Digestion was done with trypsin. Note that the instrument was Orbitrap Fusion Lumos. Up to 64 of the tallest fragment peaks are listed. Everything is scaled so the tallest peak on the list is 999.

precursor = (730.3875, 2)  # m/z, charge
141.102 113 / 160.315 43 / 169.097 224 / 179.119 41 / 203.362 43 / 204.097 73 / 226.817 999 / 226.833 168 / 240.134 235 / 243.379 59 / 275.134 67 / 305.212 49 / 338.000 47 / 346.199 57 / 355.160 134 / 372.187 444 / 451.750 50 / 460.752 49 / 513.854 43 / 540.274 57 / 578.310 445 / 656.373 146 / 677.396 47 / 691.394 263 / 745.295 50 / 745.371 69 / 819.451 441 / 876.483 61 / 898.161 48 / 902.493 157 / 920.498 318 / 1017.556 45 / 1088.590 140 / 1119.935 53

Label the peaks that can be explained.
141.102 → int(PA-CO)
169.097 → int(PA)
204.097 → y2
240.134 → int(APA)
275.134 → y3
305.212 → intact tag
355.160 → y4-NH3
372.187 → y4
540.274 → y6
578.310 → b3
691.394 → b4
819.451 → b5
902.493 → b6-H2O
920.498 → b6
1017.556 → b7
1088.590 → b8

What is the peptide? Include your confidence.
(+304.21)-SADIQTPAPAAN, very strong, 99%

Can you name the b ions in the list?
b3, b4, b5, b6, b7 and b8.

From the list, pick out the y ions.
y2, y3, y4 and y6.

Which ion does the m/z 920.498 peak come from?
m/z 920.498 = b6; the first 6 residues (SADIQT), charge 1+.